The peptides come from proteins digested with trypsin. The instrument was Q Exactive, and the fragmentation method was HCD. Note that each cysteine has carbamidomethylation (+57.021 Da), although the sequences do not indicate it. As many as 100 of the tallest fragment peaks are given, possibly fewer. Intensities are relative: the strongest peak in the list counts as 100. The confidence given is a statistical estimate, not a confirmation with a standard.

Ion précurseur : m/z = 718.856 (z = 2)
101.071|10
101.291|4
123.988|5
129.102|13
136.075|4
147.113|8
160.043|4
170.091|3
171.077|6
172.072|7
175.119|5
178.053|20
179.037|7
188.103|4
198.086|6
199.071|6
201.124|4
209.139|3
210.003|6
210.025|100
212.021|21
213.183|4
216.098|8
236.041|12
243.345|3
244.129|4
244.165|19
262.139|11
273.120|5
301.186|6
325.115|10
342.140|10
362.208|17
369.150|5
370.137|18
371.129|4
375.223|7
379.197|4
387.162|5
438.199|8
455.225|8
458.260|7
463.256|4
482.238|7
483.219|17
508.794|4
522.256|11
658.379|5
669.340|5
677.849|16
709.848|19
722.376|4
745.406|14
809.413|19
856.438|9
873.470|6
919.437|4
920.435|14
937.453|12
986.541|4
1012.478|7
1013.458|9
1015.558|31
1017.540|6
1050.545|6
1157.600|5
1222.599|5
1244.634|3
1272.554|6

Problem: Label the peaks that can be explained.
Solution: 147.113 is y1; 262.139 is y2; 375.223 is y3; 522.256 is y4; 722.376 is y6; 809.413 is y7; 937.453 is y8; 1050.545 is y9; 216.098 is b2; 273.120 is b3; 387.162 is b4; 129.102 is y1-18; 244.129 is y2-18; 458.260 is y4-64; 658.379 is y6-64; 745.406 is y7-64; 873.470 is y8-64; 920.435 is y8-17; 198.086 is b2-18; 199.071 is b2-17; 369.150 is b4-18; 370.137 is b4-17; 482.238 is b5-18; 483.219 is b5-17; 101.071 is a1; 188.103 is a2; 709.848 is prec-18(2+)

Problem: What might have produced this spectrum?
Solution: {"QSGNIQSTVM(+15.99)LDK": 0.99}